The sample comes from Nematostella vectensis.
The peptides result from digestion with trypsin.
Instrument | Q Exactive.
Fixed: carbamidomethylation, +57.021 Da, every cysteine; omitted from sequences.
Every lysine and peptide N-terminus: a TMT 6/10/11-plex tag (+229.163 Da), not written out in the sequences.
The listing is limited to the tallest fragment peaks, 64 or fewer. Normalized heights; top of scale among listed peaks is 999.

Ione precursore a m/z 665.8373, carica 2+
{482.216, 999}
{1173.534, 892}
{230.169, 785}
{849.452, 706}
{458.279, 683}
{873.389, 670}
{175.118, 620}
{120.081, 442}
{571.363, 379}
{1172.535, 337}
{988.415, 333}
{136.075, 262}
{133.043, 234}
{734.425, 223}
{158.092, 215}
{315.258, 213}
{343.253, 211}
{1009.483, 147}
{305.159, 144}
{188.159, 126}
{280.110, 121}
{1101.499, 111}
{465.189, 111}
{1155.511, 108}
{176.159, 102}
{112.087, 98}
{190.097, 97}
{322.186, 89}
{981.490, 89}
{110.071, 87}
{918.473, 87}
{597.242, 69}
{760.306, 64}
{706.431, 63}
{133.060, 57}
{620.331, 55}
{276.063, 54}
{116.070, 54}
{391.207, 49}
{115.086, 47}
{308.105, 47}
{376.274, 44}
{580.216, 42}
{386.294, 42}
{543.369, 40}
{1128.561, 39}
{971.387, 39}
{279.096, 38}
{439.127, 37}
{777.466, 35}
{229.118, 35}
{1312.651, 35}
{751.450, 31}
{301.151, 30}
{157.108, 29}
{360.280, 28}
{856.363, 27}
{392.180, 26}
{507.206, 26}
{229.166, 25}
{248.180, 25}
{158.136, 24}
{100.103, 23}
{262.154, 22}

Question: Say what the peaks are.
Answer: 175.12 -> y1 +R, 322.19 -> y2 +F, 482.22 -> y3 +C, 597.24 -> y4 +D, 760.31 -> y5 +Y, 873.39 -> y6 +L, 988.42 -> y7 +D, 343.25 -> b1 +I, 458.28 -> b2 +D, 571.36 -> b3 +L, 734.43 -> b4 +Y, 849.45 -> b5 +D, 1009.48 -> b6 +C, 157.11 -> y1-H2O, 158.09 -> y1-NH3, 305.16 -> y2-NH3, 465.19 -> y3-NH3, 580.22 -> y4-NH3, 856.36 -> y6-NH3, 971.39 -> y7-NH3, 315.26 -> a1, 543.37 -> a3, 706.43 -> a4, 981.49 -> a6, 229.12 -> int(DL), 276.06 -> int(DC), 279.10 -> int(YD), 280.11 -> int(CF-CO), 308.11 -> int(CF), 392.18 -> int(DLY), 439.13 -> int(YDC), 507.21 -> int(DLYD), 112.09 -> immonium R-NH3, 120.08 -> immonium F, 133.04 -> immonium C(cam), 136.08 -> immonium Y, 230.17 -> cleaved tag

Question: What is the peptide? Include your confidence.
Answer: IDLYDCFR
Certainty: near certain, 99%
Also possible: nothing close

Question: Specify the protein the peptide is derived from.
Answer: Uncharacterized protein (NEMVEDRAFT_v1g245535, A7SIT4), residues 175 to 182.

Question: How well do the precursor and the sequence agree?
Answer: Theoretical m/z 665.8368; mass error +0.8 ppm.

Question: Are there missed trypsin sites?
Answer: Zero.